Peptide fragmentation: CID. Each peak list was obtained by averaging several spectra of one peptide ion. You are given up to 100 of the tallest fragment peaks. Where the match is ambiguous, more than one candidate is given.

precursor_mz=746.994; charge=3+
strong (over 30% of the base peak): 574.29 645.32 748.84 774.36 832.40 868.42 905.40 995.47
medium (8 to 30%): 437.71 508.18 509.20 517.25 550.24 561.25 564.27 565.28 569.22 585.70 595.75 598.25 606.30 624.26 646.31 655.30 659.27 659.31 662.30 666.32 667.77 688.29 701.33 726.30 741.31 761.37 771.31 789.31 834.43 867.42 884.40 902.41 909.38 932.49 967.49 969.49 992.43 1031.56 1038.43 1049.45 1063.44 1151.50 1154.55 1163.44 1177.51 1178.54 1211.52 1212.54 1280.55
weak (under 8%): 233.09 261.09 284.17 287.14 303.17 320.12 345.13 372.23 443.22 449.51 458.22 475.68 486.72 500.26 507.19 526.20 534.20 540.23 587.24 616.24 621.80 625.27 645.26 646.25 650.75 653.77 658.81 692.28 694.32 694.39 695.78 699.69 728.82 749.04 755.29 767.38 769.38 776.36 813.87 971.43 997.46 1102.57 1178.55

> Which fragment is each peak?
* 517.25 = y4
* 574.29 = y5 +G
* 645.32 = y6 +A
* 774.36 = y7 +E
* 905.40 = y8 +M
* 992.43 = y9 +S
* 1049.45 = y10 +G
* 1177.51 = y11 +Q
* 1063.44 = y18(2+)
* 688.29 = b5
* 789.31 = b6 +T
* 902.41 = b7 +L
* 595.75 = b9(2+) +C[Carbamidomethyl]Q
* 624.26 = b10(2+) +G
* 667.77 = b11(2+) +S
* 771.31 = b6-H2O
* 884.40 = b7-H2O
* 587.24 = b9-NH3(2+)
* 659.27 = b11-NH3(2+)
* 741.31 = prec-NH3(3+)

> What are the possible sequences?
LNYHC[Carbamidomethyl]TLC[Carbamidomethyl]QGSMEAGENVR (prob. 0.99)

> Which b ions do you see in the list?
b5, b6, b7, b9, b10 and b11.